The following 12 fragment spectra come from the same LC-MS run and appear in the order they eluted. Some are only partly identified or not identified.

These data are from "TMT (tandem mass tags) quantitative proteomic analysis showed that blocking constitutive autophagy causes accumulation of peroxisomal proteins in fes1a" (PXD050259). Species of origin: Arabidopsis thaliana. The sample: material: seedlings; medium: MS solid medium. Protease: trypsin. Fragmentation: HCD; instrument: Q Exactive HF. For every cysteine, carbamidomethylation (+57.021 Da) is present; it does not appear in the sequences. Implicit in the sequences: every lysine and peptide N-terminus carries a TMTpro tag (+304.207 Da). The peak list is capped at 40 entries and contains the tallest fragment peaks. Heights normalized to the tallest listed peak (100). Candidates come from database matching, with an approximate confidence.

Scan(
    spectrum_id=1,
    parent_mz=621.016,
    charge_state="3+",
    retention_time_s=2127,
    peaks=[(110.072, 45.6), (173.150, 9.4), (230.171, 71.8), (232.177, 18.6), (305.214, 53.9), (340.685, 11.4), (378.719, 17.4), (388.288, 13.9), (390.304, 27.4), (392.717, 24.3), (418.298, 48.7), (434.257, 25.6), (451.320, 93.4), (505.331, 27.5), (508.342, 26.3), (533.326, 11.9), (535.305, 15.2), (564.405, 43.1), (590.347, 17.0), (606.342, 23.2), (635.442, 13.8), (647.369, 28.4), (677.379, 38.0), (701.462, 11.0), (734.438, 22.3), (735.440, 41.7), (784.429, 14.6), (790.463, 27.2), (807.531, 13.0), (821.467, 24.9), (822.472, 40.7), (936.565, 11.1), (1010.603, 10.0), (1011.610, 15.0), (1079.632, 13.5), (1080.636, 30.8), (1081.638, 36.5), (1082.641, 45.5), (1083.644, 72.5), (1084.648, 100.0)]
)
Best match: GLDGHVM[+15.9949]EHLK as its M+1 isotope
Confidence: 98%
Chemical formula: C69[13C]14H136N18[15N]4O23S | Calculated mass: 1859.0220 Da
Assigned peaks: 451.320 -> y1, 564.405 -> y2, 701.462 -> y3, 590.347 -> b3, 647.369 -> b4, 784.429 -> b5, 392.717 -> b5^2, 110.072 -> imm. H, 305.214 -> intact tag

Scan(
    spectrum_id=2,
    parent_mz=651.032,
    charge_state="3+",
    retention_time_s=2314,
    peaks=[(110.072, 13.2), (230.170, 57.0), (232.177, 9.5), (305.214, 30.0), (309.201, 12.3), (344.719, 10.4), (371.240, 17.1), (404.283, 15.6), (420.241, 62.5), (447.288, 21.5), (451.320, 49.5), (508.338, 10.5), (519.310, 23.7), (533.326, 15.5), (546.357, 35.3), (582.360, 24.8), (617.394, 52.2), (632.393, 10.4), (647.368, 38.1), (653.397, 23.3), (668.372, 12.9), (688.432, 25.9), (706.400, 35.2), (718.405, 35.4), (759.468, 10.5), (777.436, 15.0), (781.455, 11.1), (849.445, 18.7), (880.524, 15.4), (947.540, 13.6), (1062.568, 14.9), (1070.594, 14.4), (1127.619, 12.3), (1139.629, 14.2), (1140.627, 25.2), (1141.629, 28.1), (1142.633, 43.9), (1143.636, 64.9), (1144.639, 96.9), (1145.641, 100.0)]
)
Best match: AAVAAAEN[+0.9840]GLAPTHPVR as its M+1 isotope
Confidence: 90%
Chemical formula: C79[13C]7H141N23[15N]2O26 | Calculated mass: 1949.0655 Da
Assigned peaks: 371.240 -> y3, 706.400 -> y6, 777.436 -> y7, 947.540 -> y9, 1062.568 -> y10, 447.288 -> b2, 546.357 -> b3, 617.394 -> b4, 688.432 -> b5, 759.468 -> b6, 110.072 -> imm. H, 305.214 -> intact tag

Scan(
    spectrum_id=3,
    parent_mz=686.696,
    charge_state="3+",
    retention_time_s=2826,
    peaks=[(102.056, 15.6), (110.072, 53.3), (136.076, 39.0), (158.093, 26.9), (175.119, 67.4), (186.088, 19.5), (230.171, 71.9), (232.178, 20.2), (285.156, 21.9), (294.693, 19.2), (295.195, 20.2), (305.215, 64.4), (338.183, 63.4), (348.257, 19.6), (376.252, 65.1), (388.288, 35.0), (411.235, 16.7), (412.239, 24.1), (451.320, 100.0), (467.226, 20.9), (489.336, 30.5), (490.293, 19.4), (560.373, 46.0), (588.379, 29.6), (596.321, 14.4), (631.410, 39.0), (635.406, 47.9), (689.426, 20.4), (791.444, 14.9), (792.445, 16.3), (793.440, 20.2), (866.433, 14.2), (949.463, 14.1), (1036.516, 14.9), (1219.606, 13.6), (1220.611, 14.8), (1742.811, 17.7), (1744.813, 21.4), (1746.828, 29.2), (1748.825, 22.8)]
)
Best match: ANFNDKYEEYR as its M+1 isotope
Confidence: 99%
Chemical formula: C80[13C]14H139N19[15N]4O28 | Calculated mass: 2056.0511 Da
Assigned peaks: 175.119 -> y1, 338.183 -> y2, 467.226 -> y3, 596.321 -> y6^2, 376.252 -> b1, 490.293 -> b2, 866.433 -> b5, 158.093 -> y1-17, 348.257 -> a1, 102.056 -> imm. E, 136.076 -> imm. Y, 305.215 -> intact tag

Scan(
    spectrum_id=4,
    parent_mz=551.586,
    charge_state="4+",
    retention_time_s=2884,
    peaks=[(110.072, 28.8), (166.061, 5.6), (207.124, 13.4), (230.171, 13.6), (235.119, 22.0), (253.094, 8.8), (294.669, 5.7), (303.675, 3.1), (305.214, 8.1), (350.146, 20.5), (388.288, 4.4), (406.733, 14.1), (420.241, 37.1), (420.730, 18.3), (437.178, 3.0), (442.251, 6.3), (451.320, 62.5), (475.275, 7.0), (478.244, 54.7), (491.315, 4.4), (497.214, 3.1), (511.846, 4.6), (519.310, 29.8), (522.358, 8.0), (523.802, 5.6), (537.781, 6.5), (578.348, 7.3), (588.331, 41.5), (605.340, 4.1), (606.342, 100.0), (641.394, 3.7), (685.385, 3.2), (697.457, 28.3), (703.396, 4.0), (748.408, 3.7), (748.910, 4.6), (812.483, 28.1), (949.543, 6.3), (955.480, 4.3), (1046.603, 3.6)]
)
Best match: AITKEESAEIAK as its M+1 isotope
Confidence: 60%
Assigned peaks: 451.320 -> y1, 522.358 -> y2, 511.846 -> b4^2, 305.214 -> intact tag

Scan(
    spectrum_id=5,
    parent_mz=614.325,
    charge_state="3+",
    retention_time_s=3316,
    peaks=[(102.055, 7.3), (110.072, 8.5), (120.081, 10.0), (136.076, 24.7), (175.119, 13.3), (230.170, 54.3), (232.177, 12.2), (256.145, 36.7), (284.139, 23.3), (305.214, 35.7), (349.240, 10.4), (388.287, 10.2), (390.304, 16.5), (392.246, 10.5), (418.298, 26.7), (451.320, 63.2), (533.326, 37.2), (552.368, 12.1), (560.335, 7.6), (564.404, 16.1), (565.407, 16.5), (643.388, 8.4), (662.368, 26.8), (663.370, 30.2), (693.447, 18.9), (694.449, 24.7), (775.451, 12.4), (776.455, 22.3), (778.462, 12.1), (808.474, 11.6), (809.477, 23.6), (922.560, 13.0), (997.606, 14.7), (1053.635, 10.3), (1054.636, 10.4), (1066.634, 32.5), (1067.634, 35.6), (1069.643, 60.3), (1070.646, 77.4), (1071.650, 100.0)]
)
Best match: SPAEGAYSEGLLNAR as its M+2 isotope
Confidence: 45%
Assigned peaks: 175.119 -> y1, 643.388 -> y6, 392.246 -> b1, 560.335 -> b3, 102.055 -> imm. E, 136.076 -> imm. Y, 305.214 -> intact tag

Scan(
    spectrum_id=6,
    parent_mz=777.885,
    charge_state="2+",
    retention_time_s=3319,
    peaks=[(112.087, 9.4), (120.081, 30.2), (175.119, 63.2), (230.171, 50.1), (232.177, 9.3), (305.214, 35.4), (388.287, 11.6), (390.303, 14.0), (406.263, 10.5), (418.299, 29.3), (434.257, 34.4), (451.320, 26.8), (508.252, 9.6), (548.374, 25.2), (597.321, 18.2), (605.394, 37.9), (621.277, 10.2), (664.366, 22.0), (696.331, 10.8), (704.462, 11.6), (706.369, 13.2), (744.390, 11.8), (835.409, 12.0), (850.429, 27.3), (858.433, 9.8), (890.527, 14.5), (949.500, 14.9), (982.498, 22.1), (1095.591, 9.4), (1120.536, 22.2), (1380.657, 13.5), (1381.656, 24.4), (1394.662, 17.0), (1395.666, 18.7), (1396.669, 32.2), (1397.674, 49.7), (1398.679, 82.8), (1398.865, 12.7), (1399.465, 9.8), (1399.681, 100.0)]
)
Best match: EYFNSTGFER as its M+1 isotope
Confidence: 99%
Chemical formula: C64[13C]7H101N15[15N]2O22 | Calculated mass: 1552.7483 Da
Assigned peaks: 175.119 -> y1, 508.252 -> y4, 696.331 -> y6, 434.257 -> b1, 597.321 -> b2, 744.390 -> b3, 858.433 -> b4, 406.263 -> a1, 112.087 -> imm. R-17, 120.081 -> imm. F, 305.214 -> intact tag

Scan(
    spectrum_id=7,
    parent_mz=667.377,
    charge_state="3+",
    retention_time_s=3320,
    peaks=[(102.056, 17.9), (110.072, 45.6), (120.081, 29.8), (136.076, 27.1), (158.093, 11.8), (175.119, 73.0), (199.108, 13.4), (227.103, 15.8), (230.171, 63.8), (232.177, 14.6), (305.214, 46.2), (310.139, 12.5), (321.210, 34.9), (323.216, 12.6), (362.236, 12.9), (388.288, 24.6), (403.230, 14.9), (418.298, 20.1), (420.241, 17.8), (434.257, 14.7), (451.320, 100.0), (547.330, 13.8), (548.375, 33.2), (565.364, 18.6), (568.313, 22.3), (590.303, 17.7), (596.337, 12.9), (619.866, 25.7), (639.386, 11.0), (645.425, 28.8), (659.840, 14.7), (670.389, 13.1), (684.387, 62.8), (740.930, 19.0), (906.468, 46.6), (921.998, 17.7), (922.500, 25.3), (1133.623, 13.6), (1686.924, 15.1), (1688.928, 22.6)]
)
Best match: GPSKDFINEVER as its M+1 isotope
Confidence: 75%
Assigned peaks: 175.119 -> y1, 403.230 -> y3, 906.468 -> y7, 362.236 -> b1, 547.330 -> b5^2, 158.093 -> y1-17, 102.056 -> imm. E, 120.081 -> imm. F, 305.214 -> intact tag

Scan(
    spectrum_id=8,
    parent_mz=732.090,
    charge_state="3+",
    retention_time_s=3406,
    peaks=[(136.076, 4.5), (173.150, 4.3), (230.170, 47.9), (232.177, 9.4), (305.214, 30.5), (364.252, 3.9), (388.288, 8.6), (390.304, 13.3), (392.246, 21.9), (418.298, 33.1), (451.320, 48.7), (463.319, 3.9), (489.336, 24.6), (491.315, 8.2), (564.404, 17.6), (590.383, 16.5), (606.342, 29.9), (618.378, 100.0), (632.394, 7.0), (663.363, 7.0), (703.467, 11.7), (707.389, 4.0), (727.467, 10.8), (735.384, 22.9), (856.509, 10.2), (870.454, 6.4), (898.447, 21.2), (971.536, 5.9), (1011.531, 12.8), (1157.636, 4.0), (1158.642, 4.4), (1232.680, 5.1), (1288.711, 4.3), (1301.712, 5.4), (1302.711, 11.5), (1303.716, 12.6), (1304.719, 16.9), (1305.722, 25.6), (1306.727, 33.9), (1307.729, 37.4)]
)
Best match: GVSDLPGLTDTEKPR as its M+1 isotope
Confidence: 60%
Assigned peaks: 663.363 -> b4, 1302.711 -> y9-18, 1303.716 -> y9-17, 305.214 -> intact tag, 1304.719 -> y9-17 isotope, 1305.722 -> y9-17 2nd isotope, 1306.727 -> y9-17 3rd isotope

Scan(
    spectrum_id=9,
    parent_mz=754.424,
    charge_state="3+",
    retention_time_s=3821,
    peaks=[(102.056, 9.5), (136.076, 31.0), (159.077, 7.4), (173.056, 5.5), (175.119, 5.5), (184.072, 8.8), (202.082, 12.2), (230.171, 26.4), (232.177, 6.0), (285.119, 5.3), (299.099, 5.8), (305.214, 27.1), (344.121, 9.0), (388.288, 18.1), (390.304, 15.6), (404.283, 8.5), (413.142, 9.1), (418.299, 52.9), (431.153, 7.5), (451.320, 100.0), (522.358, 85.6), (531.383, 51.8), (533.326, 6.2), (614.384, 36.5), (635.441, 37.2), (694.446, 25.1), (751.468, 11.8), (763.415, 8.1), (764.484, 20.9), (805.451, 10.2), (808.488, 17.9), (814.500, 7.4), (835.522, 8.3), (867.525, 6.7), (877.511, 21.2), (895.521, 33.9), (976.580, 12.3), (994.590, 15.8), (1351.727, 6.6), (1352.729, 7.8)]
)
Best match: IIYGGSVN[+0.9840]GGNSAELAK as its M+2 isotope
Confidence: 65%
Not ruled out: IIYGGSVNGGN[+0.9840]SAELAK as its M+2 isotope [20%]
Assigned peaks under the best match: 451.320 -> y1, 522.358 -> y2, 635.441 -> y3, 764.484 -> y4, 835.522 -> y5, 418.299 -> b1, 531.383 -> b2, 694.446 -> b3, 751.468 -> b4, 808.488 -> b5, 895.521 -> b6, 994.590 -> b7, 877.511 -> b6-18, 976.580 -> b7-18, 390.304 -> a1, 867.525 -> a6, 159.077 -> int. SA, 173.056 -> int. N[+0.9840]G, 184.072 -> int. NS-18, 202.082 -> int. NS, 344.121 -> int. N[+0.9840]GGN, 102.056 -> imm. E, 136.076 -> imm. Y, 305.214 -> intact tag

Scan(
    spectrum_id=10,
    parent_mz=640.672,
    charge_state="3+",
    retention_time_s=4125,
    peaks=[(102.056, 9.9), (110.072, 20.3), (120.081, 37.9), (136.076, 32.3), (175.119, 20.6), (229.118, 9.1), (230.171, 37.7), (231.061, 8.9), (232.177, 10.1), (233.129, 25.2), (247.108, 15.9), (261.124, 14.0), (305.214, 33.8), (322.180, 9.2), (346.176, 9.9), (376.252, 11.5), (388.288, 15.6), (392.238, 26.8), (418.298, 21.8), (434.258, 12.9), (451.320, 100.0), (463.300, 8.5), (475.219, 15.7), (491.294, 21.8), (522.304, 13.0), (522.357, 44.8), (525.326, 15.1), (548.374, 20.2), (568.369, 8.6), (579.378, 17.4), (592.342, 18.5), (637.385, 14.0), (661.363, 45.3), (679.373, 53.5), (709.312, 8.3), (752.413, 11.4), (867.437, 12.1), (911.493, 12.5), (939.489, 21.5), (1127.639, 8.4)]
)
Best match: WTSPYLDDDAK as its M+1 isotope
Confidence: 99%
Chemical formula: C75[13C]14H133N15[15N]4O27 | Calculated mass: 1917.9969 Da
Assigned peaks: 451.320 -> y1, 522.357 -> y2, 637.385 -> y3, 752.413 -> y4, 867.437 -> y5, 491.294 -> b1, 592.342 -> b2, 679.373 -> b3, 939.489 -> b5, 661.363 -> b3-18, 463.300 -> a1, 911.493 -> a5, 229.118 -> int. LD, 231.061 -> int. DD, 233.129 -> int. PY-28, 261.124 -> int. PY, 136.076 -> imm. Y, 305.214 -> intact tag

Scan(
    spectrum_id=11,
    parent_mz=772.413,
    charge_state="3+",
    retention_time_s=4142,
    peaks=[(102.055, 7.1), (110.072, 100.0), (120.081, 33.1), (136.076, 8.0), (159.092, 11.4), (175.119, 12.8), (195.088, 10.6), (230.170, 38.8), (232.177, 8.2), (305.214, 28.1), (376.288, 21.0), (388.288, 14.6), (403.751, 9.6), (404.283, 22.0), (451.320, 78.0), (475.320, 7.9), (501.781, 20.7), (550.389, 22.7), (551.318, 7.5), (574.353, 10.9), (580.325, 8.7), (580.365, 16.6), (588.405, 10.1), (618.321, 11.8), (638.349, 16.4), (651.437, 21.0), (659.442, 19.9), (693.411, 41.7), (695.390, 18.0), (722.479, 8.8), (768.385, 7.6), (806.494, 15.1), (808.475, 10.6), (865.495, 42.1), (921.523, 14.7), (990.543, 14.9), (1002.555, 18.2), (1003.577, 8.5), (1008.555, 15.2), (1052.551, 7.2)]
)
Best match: VM[+15.9949]SPTESFIHGLDEK as its M+1 isotope
Confidence: 99%
Chemical formula: C90[13C]14H166N20[15N]4O32S | Calculated mass: 2313.2172 Da
Assigned peaks: 451.320 -> y1, 580.365 -> y2, 695.390 -> y3, 808.475 -> y4, 865.495 -> y5, 1002.555 -> y6, 501.781 -> y6^2, 404.283 -> b1, 551.318 -> b2, 638.349 -> b3, 574.353 -> b3-64, 376.288 -> a1, 195.088 -> int. HG, 102.055 -> imm. E, 110.072 -> imm. H, 120.081 -> imm. F, 305.214 -> intact tag

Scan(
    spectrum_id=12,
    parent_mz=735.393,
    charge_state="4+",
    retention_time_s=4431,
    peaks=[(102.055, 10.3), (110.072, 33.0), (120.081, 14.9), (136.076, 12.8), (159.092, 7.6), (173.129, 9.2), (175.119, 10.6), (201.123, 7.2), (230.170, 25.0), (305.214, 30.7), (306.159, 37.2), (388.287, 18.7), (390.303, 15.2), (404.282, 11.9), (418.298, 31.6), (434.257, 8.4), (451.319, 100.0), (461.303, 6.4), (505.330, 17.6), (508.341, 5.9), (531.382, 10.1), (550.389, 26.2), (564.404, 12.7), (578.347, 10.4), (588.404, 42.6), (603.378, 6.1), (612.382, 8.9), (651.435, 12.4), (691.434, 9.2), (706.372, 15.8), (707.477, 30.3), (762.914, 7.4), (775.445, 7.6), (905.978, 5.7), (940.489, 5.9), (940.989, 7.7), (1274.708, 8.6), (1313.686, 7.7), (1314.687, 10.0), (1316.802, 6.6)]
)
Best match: VTPEEDSLVHISQASLDCTVK as its M+2 isotope
Confidence: 90%
Chemical formula: C114[13C]14H212N28[15N]4O43S | Calculated mass: 2935.5458 Da
Assigned peaks: 451.319 -> y1, 550.389 -> y2, 651.435 -> y3, 404.282 -> b1, 505.330 -> b2, 706.372 -> b10^2, 762.914 -> b11^2, 905.978 -> b14^2, 940.489 -> b15-18^2, 940.989 -> b15-17^2, 102.055 -> imm. E, 110.072 -> imm. H, 305.214 -> intact tag